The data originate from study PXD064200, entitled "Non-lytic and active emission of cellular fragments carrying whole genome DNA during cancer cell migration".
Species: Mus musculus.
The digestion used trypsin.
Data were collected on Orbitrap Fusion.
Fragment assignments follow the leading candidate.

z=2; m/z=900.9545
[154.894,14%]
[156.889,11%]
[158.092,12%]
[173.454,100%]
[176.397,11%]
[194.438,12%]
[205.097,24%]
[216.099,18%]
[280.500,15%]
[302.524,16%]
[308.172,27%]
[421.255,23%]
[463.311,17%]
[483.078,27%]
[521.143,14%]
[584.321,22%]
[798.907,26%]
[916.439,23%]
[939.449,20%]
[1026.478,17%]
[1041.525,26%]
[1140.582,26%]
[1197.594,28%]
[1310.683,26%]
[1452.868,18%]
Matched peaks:
y1 205.097
b3 308.172
b4 421.255
b5 584.321
b10 1041.525
b11 1140.582
b12 1197.594
b13 1310.683
b16²⁺ 798.907
Putative peptide: GLHLYGTQGNVGLTNAW
Probability correct: 99%
Could also be: none
Modified residues: none
Chemical formula: C81H121N23O24
Mass error: -0.6 ppm
Intensity explained: 40%
Bonds covered: 8 of 16
Species: Mus musculus
Termini: one end was not made by the enzyme
Stretches of unproven order: G1-H3, G6-N10, T14-A16